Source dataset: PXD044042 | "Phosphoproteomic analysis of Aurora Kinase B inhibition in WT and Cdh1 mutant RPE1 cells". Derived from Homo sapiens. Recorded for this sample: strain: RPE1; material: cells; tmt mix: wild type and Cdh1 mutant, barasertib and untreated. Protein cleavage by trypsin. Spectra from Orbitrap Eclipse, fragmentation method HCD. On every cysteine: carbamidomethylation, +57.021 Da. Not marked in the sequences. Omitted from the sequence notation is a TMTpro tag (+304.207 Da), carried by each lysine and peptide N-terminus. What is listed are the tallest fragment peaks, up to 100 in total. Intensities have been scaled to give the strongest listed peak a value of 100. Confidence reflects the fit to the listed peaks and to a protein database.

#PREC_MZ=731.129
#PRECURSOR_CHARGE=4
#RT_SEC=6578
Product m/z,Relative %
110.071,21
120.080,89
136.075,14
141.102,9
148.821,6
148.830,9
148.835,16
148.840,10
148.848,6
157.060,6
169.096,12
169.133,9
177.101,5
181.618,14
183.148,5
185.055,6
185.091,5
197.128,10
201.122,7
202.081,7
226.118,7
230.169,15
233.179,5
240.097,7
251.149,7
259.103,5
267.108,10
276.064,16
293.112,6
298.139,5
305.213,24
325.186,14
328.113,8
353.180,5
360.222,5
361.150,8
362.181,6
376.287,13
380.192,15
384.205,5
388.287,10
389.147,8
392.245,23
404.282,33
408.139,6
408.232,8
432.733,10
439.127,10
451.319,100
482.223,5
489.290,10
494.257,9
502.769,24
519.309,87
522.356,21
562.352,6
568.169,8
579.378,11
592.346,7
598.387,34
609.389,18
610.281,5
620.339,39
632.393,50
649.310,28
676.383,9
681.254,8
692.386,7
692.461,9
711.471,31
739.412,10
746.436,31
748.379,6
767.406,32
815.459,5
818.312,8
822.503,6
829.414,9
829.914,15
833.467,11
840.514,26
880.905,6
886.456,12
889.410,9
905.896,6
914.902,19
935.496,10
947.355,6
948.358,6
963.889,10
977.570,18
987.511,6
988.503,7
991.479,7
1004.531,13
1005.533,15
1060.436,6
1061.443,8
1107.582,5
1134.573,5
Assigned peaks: 110.071 = imm(H); 120.080 = imm(F); 136.075 = imm(Y); 202.081 = NS internal; 251.149 = LH internal; 259.103 = SNG internal; 267.108 = HE internal; 276.064 = CD internal; 293.112 = YE internal; 305.213 = whole tag; 362.181 = ELH-H2O internal; 376.287 = a1; 380.192 = ELH internal; 389.147 = ICD internal; 404.282 = b1; 408.139 = DYE internal; 439.127 = CDY internal; 451.319 = y1; 489.290 = y5 2+; 519.309 = b2; 568.169 = CDYE internal; 598.387 = y2; 632.393 = b3; 711.471 = y3; 746.436 = b4; 815.459 = b5-H2O; 822.503 = y4-H2O; 829.414 = y10 2+; 829.914 = y10 2+ 13C; 833.467 = b5; 840.514 = y4; 977.570 = y5; 987.511 = b7-NH3; 1004.531 = b7; 1005.533 = b7 13C; 1134.573 = b8-NH3
Peptide call: VDLNSNGFICDYELHELFK (99%)
Mods: only the fixed ones | Theoretical neutral mass: 2920.4926 Da | Share of listed intensity explained: 54% | Bond coverage: 12 of 18 | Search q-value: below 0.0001 | Protein: Plastin-3 (PLS3, P13797) | Protein positions: 24-42 | Species: Homo sapiens | Order not fixed by the main ion series: N6-G7, F8-I9, C10-L14